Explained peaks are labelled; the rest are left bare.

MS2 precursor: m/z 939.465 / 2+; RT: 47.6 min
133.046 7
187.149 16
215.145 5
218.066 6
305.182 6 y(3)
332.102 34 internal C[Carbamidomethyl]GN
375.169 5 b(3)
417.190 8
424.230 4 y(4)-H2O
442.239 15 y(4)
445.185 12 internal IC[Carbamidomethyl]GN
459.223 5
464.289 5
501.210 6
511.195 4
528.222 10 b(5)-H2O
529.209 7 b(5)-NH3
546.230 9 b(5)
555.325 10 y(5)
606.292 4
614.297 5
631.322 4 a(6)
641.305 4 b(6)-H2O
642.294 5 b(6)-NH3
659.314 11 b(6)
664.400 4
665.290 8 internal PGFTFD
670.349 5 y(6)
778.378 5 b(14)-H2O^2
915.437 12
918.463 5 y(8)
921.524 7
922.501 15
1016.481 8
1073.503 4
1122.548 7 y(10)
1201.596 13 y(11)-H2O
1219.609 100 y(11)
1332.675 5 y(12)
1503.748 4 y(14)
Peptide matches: {"TIC[Carbamidomethyl]GNIPGFTFDIHTGK": 0.99}
Explained intensity: 71%
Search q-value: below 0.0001
Protein match: Fibrillin-2 (FBN2, F1MTZ4)
Organism: Bos taurus
Precursor neutral mass: 1876.915 Da
Order not fixed by the main ion series: T1-C3, G4-N5, G8-F9, T10-F11, T15-K17

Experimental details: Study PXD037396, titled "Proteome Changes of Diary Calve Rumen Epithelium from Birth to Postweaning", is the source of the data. The origin of the sample is Bos taurus. The digest was prepared with trypsin. Peptides were fragmented with HCD and the spectra were recorded on Q Exactive HF.